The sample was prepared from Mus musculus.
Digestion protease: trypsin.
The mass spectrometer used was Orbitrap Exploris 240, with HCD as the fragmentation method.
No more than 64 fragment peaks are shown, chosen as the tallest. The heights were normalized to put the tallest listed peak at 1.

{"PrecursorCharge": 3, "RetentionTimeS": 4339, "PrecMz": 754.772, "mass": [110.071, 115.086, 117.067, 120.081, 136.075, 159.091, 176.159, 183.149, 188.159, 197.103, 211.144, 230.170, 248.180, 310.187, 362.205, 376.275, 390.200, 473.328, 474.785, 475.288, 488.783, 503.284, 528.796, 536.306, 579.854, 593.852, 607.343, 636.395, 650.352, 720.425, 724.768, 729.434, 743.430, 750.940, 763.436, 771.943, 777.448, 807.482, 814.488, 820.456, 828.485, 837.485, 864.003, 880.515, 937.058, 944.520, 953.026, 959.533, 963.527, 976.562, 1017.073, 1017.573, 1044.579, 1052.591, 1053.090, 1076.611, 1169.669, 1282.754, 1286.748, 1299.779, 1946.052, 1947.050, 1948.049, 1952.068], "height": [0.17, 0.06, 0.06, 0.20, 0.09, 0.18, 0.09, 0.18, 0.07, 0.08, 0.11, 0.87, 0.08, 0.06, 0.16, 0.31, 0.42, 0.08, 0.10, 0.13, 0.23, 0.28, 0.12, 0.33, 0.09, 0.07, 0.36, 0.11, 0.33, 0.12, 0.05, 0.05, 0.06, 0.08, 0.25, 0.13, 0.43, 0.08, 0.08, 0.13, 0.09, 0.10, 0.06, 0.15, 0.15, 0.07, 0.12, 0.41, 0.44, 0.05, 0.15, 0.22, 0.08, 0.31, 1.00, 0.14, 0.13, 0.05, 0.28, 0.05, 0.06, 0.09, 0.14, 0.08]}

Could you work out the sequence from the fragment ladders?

Precursor at m/z 754.772 and 3+, hence neutral mass 2261.294 Da.

With water plus a proton (19.018) as the starting point, the y ladder from the C-terminus reads:
y1 376.275: +357.257 = K(+229.16)
y2 536.306: +160.031 = C(+57.02)
y3 607.343: +71.037 = A
y4 720.425: +113.082 = L/I
y5 777.448: +57.023 = G
y6 963.527: +186.079 = W
y7 1076.611: +113.084 = L/I
y9 1286.748: +210.137 = possibly L/I + P (order not shown)
Intact peptide (MH+) less the final y ion: 975.55 = a gap of unknown composition

Starting from a proton (1.007), the b series reads from the N-terminus:
b1 390.200: +389.193 = C(+57.02) with the terminal +229.16
b2 503.284: +113.084 = L/I
b3 650.352: +147.068 = F
b4 763.436: +113.084 = L/I
b5 820.456: +57.020 = G
b6 976.562: +156.106 = R
b(n) 1299.779: +323.217 = a gap of unknown composition

Partial sequence: [TMT6plex]-C[Carbamidomethyl]LFLGR(210.137 Da)LWGLAC[Carbamidomethyl]K[TMT6plex]. Leu and Ile weigh the same, so both are written L.

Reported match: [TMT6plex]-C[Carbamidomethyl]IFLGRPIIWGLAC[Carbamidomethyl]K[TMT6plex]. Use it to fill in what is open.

PI accounts for the 210.137 gap (calc. 210.137).
Peptide mass: 2261.295 Da (calculated).

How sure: high, 99%
Interpreted peaks: y1 at 376.275 | y2 at 536.306 | y3 at 607.343 | y4 at 720.425 | y5 at 777.448 | y6 at 963.527 | y7 at 1076.611 | y9 at 1286.748 | y13++ at 880.515 | y14++ at 937.058 | b1 at 390.200 | b2 at 503.284 | b3 at 650.352 | b4 at 763.436 | b5 at 820.456 | b6 at 976.562 | b6++ at 488.783 | b8++ at 593.852 | b9 at 1299.779 | b10++ at 743.430 | b11++ at 771.943 | b12++ at 828.485 | b13++ at 864.003 | b6-NH3 at 959.533 | b7-NH3++ at 528.796 | b8-NH3 at 1169.669 | b9-NH3 at 1282.754 | a1 at 362.205 | a2 at 475.288 | int. PI-CO at 183.149 | int. PI at 211.144 | imm F at 120.081 | imm W at 159.091 | intact tag at 230.170